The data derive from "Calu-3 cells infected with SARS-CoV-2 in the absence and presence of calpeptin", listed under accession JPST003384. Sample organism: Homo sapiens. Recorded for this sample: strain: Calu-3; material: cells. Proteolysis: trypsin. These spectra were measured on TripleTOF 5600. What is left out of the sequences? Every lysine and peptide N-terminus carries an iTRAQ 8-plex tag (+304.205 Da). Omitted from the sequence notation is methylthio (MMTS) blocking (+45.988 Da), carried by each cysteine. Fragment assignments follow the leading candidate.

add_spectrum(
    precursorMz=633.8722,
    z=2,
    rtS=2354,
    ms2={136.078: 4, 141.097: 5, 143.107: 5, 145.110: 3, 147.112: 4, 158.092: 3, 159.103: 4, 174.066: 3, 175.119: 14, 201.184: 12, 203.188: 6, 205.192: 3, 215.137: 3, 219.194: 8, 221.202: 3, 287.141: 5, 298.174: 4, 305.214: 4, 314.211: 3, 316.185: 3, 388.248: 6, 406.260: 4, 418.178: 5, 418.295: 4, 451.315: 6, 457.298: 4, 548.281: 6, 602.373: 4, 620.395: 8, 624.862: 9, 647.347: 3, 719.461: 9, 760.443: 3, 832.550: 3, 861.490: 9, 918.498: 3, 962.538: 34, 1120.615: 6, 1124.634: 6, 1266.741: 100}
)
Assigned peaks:
y1 +R	175.12
y4 +IME	548.28
y5 +V	647.35
y6 +L	760.44
y7 +T	861.49
b1 +T	406.26
b3 +TL	620.40
b4 +V	719.46
b5 +I	832.55
y1-NH3	158.09
y2-NH3	287.14
y3-NH3	418.18
b3-H2O	602.37
precursor-H2O++	624.86
precursor	1266.74
tag ion	305.21
Ranked matches:
- TTLVIMER (confidence 0.99)
Modified residues: only the fixed ones
Chemical formula: C48[13C]7H99N14[15N]O16S
Calculated monoisotopic mass: 1265.7320 Da
Precursor error: -1.7 ppm
Cleavages seen: 6 of 7
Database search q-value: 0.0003
From protein: Importin subunit beta-1 (KPNB1, Q14974)
Neutral mass: 1265.730 Da